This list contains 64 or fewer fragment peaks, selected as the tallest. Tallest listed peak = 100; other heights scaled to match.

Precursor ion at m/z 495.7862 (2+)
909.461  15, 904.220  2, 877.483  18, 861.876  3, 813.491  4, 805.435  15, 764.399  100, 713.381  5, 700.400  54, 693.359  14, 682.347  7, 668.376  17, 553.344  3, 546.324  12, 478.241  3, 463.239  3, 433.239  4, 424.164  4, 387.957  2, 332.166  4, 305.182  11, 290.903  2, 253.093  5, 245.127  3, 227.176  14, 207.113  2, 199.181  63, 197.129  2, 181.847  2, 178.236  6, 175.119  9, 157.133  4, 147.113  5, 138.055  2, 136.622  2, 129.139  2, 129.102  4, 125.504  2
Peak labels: 147.113 [y1 +K] | 305.182 [y3 +SA] | 433.239 [y4 +Q] | 546.324 [y5 +L] | 693.359 [y6 +M(+15.99)] | 764.399 [y7 +A] | 877.483 [y8 +I] | 227.176 [b2 +II] | 129.102 [y1-18] | 700.400 [y7-64] | 668.376 [b6-18] | 199.181 [a2] | 332.166 [internal IAM(+15.99)]
Peptide: IIAM(+15.99)LQSAK
How sure: 0.99
PTMs: oxidation on M4; Theoretical neutral mass: 989.5580 Da; Matched intensity: 75%; Cleavages seen: 7 of 8; Source protein: N-acetyl-D-glucosamine kinase (LOC113495493, A0A7E5VPI1); Position in protein: 47-55; Species: Trichoplusia ni; Neutral mass: 989.558 Da

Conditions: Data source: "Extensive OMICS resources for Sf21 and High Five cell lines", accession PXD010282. The study's record names Spodoptera frugiperda and Trichoplusia ni. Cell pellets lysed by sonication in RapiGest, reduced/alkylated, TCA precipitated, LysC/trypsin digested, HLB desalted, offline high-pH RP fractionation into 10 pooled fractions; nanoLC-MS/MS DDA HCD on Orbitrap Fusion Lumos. The peptides result from digestion with trypsin. Charge deconvolution was applied to those fragments whose charge was readable.